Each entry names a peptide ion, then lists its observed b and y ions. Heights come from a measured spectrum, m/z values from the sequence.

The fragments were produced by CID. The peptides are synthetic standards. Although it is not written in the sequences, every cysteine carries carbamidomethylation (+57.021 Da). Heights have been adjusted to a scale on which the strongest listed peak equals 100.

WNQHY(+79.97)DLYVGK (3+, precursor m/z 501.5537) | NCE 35
147.113	3	y1
204.134	12	y2
233.637	11	y4^2+
283.627	2	b4^2+
290.179	2	y5^2+
301.130	5	b2
303.203	30	y3
347.692	3	y6^2+
405.142	6	b5^2+
429.188	4	b3
462.655	14	b6^2+
466.266	62	y4
469.207	11	y7^2+
519.197	6	b7^2+
537.736	16	y8^2+
566.247	1	b4
579.350	18	y5
600.729	7	b8^2+
601.766	21	y9^2+
650.263	28	b9^2+
658.787	100	y10^2+
678.774	13	b10^2+
694.377	14	y6
924.304	2	b6
937.407	9	y7
1037.388	2	b7
1200.451	1	b8

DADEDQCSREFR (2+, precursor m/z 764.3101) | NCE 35
322.187	24	y2
451.230	3	y3
491.730	66	y7^2+
546.168	1	b5
549.243	16	y8^2+
613.765	70	y9^2+
671.278	6	y10^2+
674.226	1	b6
677.254	4	b11^2+
694.363	1	y5
706.797	100	y11^2+
1077.390	2	b9
1206.433	21	b10
1353.501	4	b11

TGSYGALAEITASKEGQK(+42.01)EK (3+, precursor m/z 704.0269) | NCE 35
246.108	3	b3
380.695	3	y6^2+
409.172	4	b4
446.261	1	y3
466.193	1	b5
488.259	1	y8^2+
523.777	3	y9^2+
537.230	2	b6
574.320	3	y4
631.341	6	y5
650.314	3	b7
675.849	4	b14^2+
695.365	18	y12^2+
730.883	24	y13^2+
760.384	3	y6
787.425	22	y14^2+
822.944	28	y15^2+
851.455	100	y16^2+
888.479	1	y7
917.963	1	b18^2+
932.986	60	y17^2+
963.478	2	b10
975.511	2	y8
976.502	41	y18^2+
982.484	1	b19^2+
1005.013	10	y19^2+
1046.548	1	y9
1064.526	1	b11
1260.679	2	y11

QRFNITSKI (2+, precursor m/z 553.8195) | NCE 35
260.197	21	y2
281.184	3	y5^2+
285.167	7	b2
347.229	17	y3
448.277	24	y4
488.272	31	b8^2+
659.362	52	b5
760.410	83	b6
822.472	3	y7
847.442	100	b7
975.537	10	b8

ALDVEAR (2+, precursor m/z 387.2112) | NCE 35
185.128	30	b2
246.156	3	y2
300.155	14	b3
351.693	2	y6^2+
375.199	13	y3
399.224	4	b4
474.267	14	y4
528.266	3	b5
589.294	100	y5

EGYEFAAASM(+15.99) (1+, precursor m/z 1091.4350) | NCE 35
350.135	2	b3
395.159	7	y4
466.197	13	y5
479.177	2	b4
613.265	10	y6
626.246	2	b5
697.283	20	b6
742.308	5	y7
768.320	52	b7
839.357	100	b8
905.371	2	y8
926.389	50	b9
962.392	1	y9

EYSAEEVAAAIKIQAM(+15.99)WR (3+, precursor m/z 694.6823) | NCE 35
293.113	3	b2
354.168	2	y5^2+
361.198	1	y2
410.710	3	y6^2+
474.758	19	y7^2+
508.234	3	y3
531.300	19	y8^2+
566.818	13	y9^2+
579.271	7	y4
580.225	7	b5
602.337	32	y10^2+
631.817	2	b12^2+
637.856	56	y11^2+
687.390	36	y12^2+
688.359	7	b13^2+
707.329	7	y5
709.268	1	b6
751.911	87	y13^2+
808.336	4	b7
816.432	100	y14^2+
820.413	5	y6
851.951	24	y15^2+
861.424	10	b16^2+
879.373	2	b8
895.467	30	y16^2+
950.410	2	b9
976.999	3	y17^2+
1061.592	4	y8

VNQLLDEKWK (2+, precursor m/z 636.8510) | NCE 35
214.119	10	b2
333.192	26	y2
342.177	29	b3
409.724	3	y6^2+
455.261	19	b4
461.287	22	y3
466.266	2	y7^2+
470.759	5	b8^2+
530.295	26	y8^2+
563.798	1	b9^2+
568.345	11	b5
587.317	86	y9^2+
590.330	53	y4
683.372	13	b6
705.357	65	y5
812.415	11	b7
818.441	100	y6
931.525	67	y7
940.510	7	b8
1059.583	25	y8
1126.589	23	b9
1173.626	3	y9

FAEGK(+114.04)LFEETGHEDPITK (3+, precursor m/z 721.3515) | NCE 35
219.113	8	b2
248.160	9	y2
348.155	6	b3
361.245	1	y3
380.703	1	b6^2+
420.217	8	y7^2+
448.727	4	y8^2+
458.297	100	y4
499.251	12	y9^2+
518.759	3	b8^2+
563.772	11	y10^2+
573.324	6	y5
583.280	5	b9^2+
628.294	11	y11^2+
633.804	2	b10^2+
647.315	15	b5
662.314	4	b11^2+
702.367	55	y6
730.844	3	b12^2+
758.370	44	y13^2+
760.399	9	b6
795.365	11	b13^2+
839.426	6	y7
852.879	92	b14^2+
879.439	19	y14^2+
896.447	8	y8
901.405	4	b15^2+
907.467	46	b7
957.947	9	b16^2+
972.471	77	y16^2+
997.495	5	y9
1007.989	24	y17^2+
1036.510	6	b8
1126.537	3	y10
1165.552	3	b9
1255.580	2	y11
1266.600	3	b10
1402.649	2	y12

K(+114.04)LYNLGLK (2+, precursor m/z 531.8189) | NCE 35
260.197	2	y2
317.218	10	y3
356.229	25	b2
430.302	8	y4
519.293	11	b3
544.345	16	y5
633.336	3	b4
707.409	100	y6
746.420	6	b5
803.441	4	b6
820.493	12	y7
916.525	9	b7